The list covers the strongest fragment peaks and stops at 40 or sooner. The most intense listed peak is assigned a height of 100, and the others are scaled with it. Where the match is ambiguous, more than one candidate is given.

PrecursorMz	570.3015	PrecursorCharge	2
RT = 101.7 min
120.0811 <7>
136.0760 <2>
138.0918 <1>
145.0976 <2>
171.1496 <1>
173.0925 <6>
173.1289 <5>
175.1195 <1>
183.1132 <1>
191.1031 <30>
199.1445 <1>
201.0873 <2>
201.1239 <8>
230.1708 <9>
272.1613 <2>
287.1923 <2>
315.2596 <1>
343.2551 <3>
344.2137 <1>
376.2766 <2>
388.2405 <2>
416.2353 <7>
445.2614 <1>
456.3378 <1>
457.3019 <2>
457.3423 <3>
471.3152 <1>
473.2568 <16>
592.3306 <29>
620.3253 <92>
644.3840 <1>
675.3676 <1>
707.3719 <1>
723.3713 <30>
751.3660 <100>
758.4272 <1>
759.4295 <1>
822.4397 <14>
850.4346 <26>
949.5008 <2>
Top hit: [TMT6plex]-GEGFMVVTA - 0.99
Mods: a TMT 6/10/11-plex tag on the N-terminus
Monoisotopic mass: 1138.5895 Da
Matched intensity: 93%
From protein: Plasma membrane ATPase 1 (PMA1, P05030)
Location: 254-262
Organism: Saccharomyces cerevisiae
Observed mass: 1138.588 Da
Specificity: one end was not made by the enzyme
Residues the ladder does not order: T8-A9
Identified fragments:
120.0811,immonium F
171.1496,int VV-CO
173.0925,y2-H2O
173.1289,int VT-CO
183.1132,int VT-H2O
191.1031,y2
199.1445,int VV
201.1239,int VT
230.1708,tag ion
272.1613,y3-H2O
287.1923,b1
388.2405,a2
416.2353,b2
445.2614,a3
473.2568,b3
592.3306,a4
620.3253,b4
723.3713,a5
751.3660,b5
822.4397,a6
850.4346,b6
949.5008,b7

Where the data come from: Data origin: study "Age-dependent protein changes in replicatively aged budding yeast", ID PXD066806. The specimen is from Saccharomyces cerevisiae. The sample: strain: BY4743 (diploid); material: isolated nuclei. Protein digestion was performed with trypsin. The instrument was Q Exactive.